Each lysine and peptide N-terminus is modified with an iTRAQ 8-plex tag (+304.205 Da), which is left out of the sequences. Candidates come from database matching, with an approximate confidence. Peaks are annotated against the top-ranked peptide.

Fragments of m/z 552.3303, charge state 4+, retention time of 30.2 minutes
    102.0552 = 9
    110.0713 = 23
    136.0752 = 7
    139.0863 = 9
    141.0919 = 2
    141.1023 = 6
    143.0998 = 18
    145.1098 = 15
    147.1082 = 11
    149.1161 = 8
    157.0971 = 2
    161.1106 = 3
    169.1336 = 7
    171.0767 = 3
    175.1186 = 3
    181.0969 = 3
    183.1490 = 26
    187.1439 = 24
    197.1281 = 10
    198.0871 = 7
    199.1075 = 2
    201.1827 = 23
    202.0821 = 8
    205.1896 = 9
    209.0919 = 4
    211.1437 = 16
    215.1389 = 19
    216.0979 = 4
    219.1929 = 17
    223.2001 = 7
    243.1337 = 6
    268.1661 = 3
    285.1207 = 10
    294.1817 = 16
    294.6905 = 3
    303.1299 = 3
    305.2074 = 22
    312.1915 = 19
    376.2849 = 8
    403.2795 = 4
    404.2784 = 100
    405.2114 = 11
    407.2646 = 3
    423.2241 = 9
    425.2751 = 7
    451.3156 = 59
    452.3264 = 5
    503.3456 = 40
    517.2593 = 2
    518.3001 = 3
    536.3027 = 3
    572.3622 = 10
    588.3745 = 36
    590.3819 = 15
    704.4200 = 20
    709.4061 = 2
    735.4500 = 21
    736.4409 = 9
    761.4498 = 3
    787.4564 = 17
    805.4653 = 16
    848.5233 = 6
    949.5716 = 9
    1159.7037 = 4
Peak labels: 451.3156 y1 +K; 588.3745 y2 +H; 294.6905 y2 2+; 848.5233 y4 +LF; 949.5716 y5 +T; 1159.7037 y7 +PI; 404.2784 b1 +V; 503.3456 b2 +V; 590.3819 b3 +S; 704.4200 b4 +N; 805.4653 b5 +T; 572.3622 b3-H2O; 787.4564 b5-H2O; 376.2849 a1; 183.1490 int. PI-CO; 187.1439 int. TI-CO; 197.1281 int. TI-H2O; 198.0871 int. NT-H2O; 202.0821 int. SN; 211.1437 int. PI; 215.1389 int. TI; 216.0979 int. NT; 243.1337 int. IE; 294.1817 int. PIT-H2O; 303.1299 int. SNT; 312.1915 int. PIT; 425.2751 int. PITL; 102.0552 E immonium; 110.0713 H immonium
Call: VVSNTIEPITLFHK
Match probability: 99%
Modified residues: only the fixed ones | Theoretical neutral mass: 2205.2983 Da | Mass error: -2.8 ppm | Bond coverage: 10 of 13 | Order taken from the database: I6-E7, P8-I9, L11-F12

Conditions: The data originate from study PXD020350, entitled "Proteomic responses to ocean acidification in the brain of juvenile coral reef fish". Organism: Acanthochromis polyacanthus. Sample details: material: whole brain; time: juvenile, 5 weeks old; extract: protein, tryptic peptides, SCX fractionated; mixed channels: control and elevated CO2 (short-term, long-term, inter-generational) for sensitive and tolerant parental phenotypes. Digestion of the proteins employed trypsin. Instrument of acquisition: Q Exactive HF.